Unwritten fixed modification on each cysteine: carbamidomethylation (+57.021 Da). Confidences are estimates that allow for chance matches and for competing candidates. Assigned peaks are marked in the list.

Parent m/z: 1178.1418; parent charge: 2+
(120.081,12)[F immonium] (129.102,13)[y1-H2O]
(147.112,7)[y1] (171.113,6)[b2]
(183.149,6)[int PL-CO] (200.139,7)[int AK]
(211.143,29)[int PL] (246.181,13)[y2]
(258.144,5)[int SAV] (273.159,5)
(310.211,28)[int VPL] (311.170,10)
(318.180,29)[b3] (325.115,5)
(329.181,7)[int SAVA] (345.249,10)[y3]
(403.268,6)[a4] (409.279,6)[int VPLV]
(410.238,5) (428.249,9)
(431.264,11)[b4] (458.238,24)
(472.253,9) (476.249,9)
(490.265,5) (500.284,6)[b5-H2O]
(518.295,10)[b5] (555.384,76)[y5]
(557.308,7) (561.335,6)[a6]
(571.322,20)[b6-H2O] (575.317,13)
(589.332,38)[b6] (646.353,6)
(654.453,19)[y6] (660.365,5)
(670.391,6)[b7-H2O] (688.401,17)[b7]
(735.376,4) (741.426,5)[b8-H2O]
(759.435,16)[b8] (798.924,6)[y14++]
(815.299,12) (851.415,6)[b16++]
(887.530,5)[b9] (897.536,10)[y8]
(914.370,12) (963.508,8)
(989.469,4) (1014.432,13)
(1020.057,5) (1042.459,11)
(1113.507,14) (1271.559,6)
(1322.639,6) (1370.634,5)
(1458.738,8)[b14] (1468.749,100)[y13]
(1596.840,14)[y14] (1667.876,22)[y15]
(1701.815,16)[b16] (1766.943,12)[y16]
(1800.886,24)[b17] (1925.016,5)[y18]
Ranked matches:
* VAFISAVAKPETEDQDVPLVVK (0.99)
Mods: none | Chemical formula: C107H175N25O34 | Calculated mass: 2354.2733 Da | Error: -1.8 ppm | Backbone bonds with an ion: 14 of 21 | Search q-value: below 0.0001 | Protein: Dolichyl-diphosphooligosaccharide--protein glycosyltransferase subunit 1 (LOC116290634, A0A6P8HEY9) | Location: 77-98 | Order not shown by the fragments: V1-A2, P10-D14, Q15-D16, P18-L19

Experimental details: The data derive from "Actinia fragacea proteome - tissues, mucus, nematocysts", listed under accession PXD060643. In terms of species, the sample is from Actinia fragacea. Recorded for this sample: material: nematocysts; extract: SDT buffer protein extract, trypsin digest. Digestion protease: trypsin. The measurements were made on Q Exactive HF.